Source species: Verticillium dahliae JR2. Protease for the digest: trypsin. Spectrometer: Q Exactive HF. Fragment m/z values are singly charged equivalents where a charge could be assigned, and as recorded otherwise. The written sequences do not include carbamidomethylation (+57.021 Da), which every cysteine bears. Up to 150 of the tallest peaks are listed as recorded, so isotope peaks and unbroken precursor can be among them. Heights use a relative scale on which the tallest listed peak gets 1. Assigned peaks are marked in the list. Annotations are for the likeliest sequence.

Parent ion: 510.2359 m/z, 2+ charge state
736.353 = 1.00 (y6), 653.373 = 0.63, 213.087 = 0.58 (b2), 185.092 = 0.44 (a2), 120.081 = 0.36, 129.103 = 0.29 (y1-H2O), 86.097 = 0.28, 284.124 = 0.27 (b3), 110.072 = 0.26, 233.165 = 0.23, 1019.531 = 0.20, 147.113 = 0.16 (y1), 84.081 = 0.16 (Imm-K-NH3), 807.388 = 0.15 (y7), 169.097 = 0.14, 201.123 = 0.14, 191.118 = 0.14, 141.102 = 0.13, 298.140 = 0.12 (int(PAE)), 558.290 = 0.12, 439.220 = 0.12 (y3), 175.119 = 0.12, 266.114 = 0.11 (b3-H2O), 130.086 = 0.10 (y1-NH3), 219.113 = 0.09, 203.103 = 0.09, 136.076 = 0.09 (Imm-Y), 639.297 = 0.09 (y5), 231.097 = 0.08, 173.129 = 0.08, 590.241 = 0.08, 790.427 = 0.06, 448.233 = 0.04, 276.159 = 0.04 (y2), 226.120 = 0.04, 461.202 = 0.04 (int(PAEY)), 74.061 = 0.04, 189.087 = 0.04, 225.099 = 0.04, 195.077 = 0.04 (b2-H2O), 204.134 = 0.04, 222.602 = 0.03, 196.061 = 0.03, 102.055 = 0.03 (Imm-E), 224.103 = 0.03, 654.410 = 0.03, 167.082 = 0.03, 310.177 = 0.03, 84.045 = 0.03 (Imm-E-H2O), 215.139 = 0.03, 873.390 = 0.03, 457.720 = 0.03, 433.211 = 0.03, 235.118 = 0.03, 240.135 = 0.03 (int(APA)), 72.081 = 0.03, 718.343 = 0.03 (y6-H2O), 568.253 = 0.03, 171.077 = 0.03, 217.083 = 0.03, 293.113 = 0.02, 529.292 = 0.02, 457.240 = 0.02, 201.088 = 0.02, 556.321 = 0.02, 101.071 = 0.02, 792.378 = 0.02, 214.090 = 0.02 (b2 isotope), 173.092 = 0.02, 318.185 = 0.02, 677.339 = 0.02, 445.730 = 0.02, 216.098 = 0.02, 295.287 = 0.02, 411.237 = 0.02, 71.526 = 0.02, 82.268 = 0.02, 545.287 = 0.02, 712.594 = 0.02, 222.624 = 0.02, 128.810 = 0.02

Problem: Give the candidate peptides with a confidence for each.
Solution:
* DPAPAEYEK (confidence 0.99)

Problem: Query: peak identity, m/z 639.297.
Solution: mz=639.297; ion=y5; description=the last 5 residues (AEYEK), charge 1+

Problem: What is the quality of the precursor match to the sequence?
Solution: Theory gives m/z 510.2376; the error is then -3.4 ppm.